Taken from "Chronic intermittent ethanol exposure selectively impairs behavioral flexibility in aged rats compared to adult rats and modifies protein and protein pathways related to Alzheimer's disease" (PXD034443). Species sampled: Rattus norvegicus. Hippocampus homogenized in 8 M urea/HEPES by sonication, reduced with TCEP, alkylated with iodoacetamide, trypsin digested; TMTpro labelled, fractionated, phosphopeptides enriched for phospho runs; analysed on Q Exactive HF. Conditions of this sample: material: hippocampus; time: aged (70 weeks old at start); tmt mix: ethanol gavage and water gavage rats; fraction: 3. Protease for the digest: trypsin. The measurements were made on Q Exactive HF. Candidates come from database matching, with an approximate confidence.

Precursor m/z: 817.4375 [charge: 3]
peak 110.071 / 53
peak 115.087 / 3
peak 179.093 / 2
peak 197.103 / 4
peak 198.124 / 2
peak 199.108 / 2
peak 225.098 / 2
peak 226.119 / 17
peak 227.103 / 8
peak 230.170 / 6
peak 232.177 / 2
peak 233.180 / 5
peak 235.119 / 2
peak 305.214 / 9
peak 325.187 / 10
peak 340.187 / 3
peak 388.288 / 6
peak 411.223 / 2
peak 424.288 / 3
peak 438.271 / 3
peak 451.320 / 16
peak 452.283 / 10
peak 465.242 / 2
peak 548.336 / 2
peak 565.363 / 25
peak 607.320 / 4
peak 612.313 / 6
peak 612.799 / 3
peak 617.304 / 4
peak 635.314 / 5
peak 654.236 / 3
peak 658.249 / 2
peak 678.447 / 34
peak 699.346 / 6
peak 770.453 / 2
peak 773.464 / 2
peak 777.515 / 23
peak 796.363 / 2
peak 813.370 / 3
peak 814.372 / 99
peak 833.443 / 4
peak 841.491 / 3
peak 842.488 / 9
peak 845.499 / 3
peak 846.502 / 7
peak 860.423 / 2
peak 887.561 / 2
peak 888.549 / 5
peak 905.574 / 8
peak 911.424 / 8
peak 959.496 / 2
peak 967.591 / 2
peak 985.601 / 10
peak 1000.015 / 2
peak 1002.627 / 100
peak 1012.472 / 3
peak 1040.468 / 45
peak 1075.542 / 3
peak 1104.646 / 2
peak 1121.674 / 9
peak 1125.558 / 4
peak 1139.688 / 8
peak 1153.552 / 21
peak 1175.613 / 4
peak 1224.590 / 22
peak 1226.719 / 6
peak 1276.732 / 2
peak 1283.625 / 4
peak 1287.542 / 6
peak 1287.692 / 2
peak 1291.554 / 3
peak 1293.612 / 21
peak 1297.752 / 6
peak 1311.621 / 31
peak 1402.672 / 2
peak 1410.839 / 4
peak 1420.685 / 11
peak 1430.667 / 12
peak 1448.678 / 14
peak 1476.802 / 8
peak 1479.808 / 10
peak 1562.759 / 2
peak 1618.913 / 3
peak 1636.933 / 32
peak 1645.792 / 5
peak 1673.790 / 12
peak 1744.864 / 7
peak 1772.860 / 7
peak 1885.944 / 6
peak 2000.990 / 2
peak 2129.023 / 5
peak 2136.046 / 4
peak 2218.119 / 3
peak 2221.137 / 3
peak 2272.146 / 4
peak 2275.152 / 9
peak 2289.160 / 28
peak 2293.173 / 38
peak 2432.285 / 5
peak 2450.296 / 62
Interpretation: (tmtpro)-FC(cam)SDPELASHPQVLNK(tmtpro)
Reliability: very high
Mods: a TMTpro tag on the N-terminus, carbamidomethylation on C2 and a TMTpro tag on K16; Formula: C96[13C]14H174N24[15N]4O32S; Intensity explained: 78%; Cleavages seen: 15 of 15; Observed mass: 2449.291 Da; Order not fixed by the main ion series: none
Peak assignments: 110.071 [imm. H], 197.103 [internal SH-CO], 198.124 [internal PQ-CO], 199.108 [internal PE-CO], 225.098 [internal SH], 226.119 [internal PQ], 227.103 [internal PE], 235.119 [internal HP], 305.214 [intact tag], 325.187 [internal PQV], 340.187 [internal PEL], 411.223 [internal PELA], 424.288 [a1], 438.271 [internal PQVL], 451.320 [y1], 452.283 [b1], 548.336 [y2-NH3], 565.363 [y2], 612.313 [b2], 635.314 [internal PELASH], 678.447 [y3], 699.346 [b3], 777.515 [y4], 796.363 [b4-H2O], 814.372 [b4], 888.549 [y5-NH3], 905.574 [y5], 911.424 [b5], 985.601 [y6-NH3], 1000.015 [y15²⁺], 1002.627 [y6], 1012.472 [a6], 1040.468 [b6], 1125.558 [a7], 1139.688 [y7], 1153.552 [b7], 1224.590 [b8], 1226.719 [y8], 1283.625 [a9], 1293.612 [b9-H2O], 1297.752 [y9], 1311.621 [b9], 1410.839 [y10], 1420.685 [a10], 1430.667 [b10-H2O], 1448.678 [b10], 1618.913 [y12-H2O], 1636.933 [y12], 1645.792 [a12], 1673.790 [b12], 1744.864 [a13], 1772.860 [b13], 1885.944 [b14], 2450.296 [precursor]